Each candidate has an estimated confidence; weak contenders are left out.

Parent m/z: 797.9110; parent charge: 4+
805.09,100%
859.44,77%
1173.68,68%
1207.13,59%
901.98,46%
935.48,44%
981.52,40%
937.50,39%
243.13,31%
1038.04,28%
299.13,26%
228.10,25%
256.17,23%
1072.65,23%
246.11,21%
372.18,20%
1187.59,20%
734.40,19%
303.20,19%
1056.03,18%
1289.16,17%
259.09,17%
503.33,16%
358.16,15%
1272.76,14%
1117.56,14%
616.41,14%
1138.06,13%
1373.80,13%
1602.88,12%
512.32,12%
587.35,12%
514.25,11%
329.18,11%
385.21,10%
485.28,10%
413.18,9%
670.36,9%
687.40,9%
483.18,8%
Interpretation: AALEEVYPDLTPEENRRNSLGGDVLFVGK
Probability correct: 90%
Modifications: none
Calculated monoisotopic mass: 3187.6150 Da
Precursor mass error: -0.0 ppm
Bond coverage: 7 of 28
Taxon: Mus musculus
Observed mass: 3187.615 Da
Stretches of unproven order: A1-L3, P8-D9, L10-F26, V27-K29
Marked peaks:
  256.17 b3
  303.20 y3
  358.16 int EEV
  372.18 int LEE
  385.21 b4
  514.25 b5
  734.40 y20 3+
  805.09 y22 3+
  859.44 y23 3+
  935.48 y25 3+
  1207.13 y22 2+

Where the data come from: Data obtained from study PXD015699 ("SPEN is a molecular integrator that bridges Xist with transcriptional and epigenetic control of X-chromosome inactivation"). The sample was sourced from Mus musculus. Sample conditions: material: nuclear extract; extract: GFP-trap immunoprecipitate. Protease: trypsin. How were the spectra acquired? On Q Exactive HF-X, using HCD.